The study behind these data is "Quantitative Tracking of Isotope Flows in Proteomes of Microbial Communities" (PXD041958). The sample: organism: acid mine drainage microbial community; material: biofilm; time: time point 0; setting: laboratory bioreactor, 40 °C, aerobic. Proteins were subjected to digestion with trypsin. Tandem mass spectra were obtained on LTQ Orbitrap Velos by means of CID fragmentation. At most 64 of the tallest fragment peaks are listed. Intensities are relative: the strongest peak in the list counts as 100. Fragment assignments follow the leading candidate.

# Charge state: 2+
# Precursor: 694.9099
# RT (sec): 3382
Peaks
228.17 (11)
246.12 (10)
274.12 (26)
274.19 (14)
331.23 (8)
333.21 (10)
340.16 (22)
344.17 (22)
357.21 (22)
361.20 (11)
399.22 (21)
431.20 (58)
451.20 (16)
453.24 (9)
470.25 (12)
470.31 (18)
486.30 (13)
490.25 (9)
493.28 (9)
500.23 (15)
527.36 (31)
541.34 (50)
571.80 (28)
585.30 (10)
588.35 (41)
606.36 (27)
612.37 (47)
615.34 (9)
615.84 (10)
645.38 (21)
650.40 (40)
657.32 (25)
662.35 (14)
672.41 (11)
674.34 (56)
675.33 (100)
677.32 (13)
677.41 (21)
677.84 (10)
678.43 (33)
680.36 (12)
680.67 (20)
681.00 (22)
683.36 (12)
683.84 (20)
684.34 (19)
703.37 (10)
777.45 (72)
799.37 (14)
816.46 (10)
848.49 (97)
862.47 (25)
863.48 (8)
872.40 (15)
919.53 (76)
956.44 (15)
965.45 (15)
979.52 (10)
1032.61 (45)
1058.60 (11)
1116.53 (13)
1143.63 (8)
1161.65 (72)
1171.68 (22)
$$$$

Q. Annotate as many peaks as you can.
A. 331.23 y3+ | 527.36 y5+ | 777.45 y7+ | 848.49 y8+ | 919.53 y9+ | 1032.61 y10+ | 1161.65 y11+ | 645.38 y12++ | 228.17 b2+ | 357.21 b3+ | 541.34 b5+ | 612.37 b6+ | 862.47 b8+ | 1058.60 b10+ | 1171.68 b11+

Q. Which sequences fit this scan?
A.
* VKELAASYPVIAK: 0.99

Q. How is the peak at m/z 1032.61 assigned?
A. The ion y10+ gives the peak at m/z 1032.61; it corresponds to the last 10 residues (LAASYPVIAK), charge 1+.

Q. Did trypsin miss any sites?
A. 1, namely after K2.

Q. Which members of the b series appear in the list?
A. b2, b3, b5, b6, b8, b10 and b11.